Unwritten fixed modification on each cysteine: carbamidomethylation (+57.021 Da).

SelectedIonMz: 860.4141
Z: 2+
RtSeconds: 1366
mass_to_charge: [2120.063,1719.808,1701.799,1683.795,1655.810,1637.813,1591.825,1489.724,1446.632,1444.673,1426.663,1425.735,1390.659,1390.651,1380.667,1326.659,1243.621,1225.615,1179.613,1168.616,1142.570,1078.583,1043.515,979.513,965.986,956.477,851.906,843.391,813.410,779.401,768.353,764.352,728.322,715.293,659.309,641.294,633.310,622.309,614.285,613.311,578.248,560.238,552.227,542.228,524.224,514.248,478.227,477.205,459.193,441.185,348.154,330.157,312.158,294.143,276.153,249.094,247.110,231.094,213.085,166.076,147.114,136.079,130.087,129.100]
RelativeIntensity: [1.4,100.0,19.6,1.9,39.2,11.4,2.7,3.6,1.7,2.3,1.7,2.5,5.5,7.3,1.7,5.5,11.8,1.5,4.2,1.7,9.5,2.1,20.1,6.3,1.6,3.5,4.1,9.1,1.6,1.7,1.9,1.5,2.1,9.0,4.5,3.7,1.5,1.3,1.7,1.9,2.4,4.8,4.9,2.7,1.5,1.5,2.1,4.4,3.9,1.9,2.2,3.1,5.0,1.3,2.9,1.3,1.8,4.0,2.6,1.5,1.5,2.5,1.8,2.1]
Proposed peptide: ETVM(+15.99)TVSLKYM(+15.99)EEK (0.99)
Modifications: oxidation on M4 and oxidation on M11; Monoisotopic mass: 1718.8107 Da; Error: +1.7 ppm; Bonds covered: 11 of 13; Source protein: Agglutinin domain-containing protein (E5676_scaffold266G001170, A0A5A7TF97); Taxon: Cucumis melo; Precursor neutral mass: 1718.814 Da
Marked peaks: 1719.808: p, 1043.515: y(8), 1243.621: y(10), 1142.570: y(9), 843.391: y(6), 715.293: y(5), 979.513: y(8)-64, 1326.659: y(11)-64, 1390.659: y(11), 312.158: b(3)-18, 552.227: y(4), 560.238: b(5)-18, 659.309: b(6)-18, 477.205: b(4), 851.906: p-17^2, 231.094: b(2), 459.193: b(4)-18, 1489.724: y(12), 956.477: y(7), 276.153: y(2), 213.085: b(2)-18, 136.079: imm Y, 1425.735: y(12)-64, 578.248: b(5), 1444.673: b(12), 1078.583: y(9)-64, 613.311: y(10)-18^2, 130.087: y(1)-17, 1426.663: b(12)-18, 1380.667: b(12)-64, 514.248: b(5)-64, 764.352: b(7), 1225.615: y(10)-18, 147.114: y(1), 622.309: y(10)^2

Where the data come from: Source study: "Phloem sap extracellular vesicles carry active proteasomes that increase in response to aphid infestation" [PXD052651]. organism=Cucumis melo var. momordica. Phloem sap EVs purified, processed by automated SP3 on carboxylate magnetic beads, trypsin digested; nanoLC C18 60 min gradient on TripleTOF 6600plus, data-dependent acquisition. Recorded for this sample: material: phloem sap extracellular vesicles. Digest: trypsin. Acquisition was done on TripleTOF 5600.